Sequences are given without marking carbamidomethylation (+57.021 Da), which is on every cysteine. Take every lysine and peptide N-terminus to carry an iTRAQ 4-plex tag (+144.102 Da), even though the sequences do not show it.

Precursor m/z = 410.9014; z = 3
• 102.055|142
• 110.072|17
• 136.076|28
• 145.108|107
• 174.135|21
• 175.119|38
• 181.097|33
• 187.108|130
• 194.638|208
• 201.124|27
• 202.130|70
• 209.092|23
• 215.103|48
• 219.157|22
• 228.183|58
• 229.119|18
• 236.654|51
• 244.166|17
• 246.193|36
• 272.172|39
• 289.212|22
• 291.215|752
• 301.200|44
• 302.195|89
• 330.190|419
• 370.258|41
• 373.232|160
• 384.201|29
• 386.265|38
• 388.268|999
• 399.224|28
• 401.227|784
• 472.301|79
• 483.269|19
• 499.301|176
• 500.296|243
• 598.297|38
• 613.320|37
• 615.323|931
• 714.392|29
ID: GQAVDVEPK
Posterior probability: 99%
Could also be: none in contention
PTMs: only the fixed ones
Elemental formula: C48[13C]6H91N13[15N]2O17
Calculated mass: 1229.6859 Da
Share of listed intensity explained: 91%
Bonds covered: 8 of 8
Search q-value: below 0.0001
Neutral mass: 1229.682 Da
Peak annotations:
- Imm-E, 102.06
- cleaved tag, 145.11
- a1, 174.14
- int(VD-CO), 187.11
- y2 2+, 194.64
- int(VE-CO), 201.12
- b1, 202.13
- int(VD), 215.10
- int(VE), 229.12
- y1, 291.22
- a2, 302.20
- b2, 330.19
- y2-H2O, 370.26
- a3, 373.23
- b3-NH3, 384.20
- y2, 388.27
- b3, 401.23
- a4, 472.30
- b4-NH3, 483.27
- y3-H2O, 499.30
- b4, 500.30
- b5-NH3, 598.30
- b5, 615.32
- b6, 714.39

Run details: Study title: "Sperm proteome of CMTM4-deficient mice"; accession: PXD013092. Sample: Mus musculus. Experimental condition: material: sperm; itraq mix: Cmtm4 knockout and wild type. The enzyme used for digestion was trypsin. Instrument used: Q Exactive.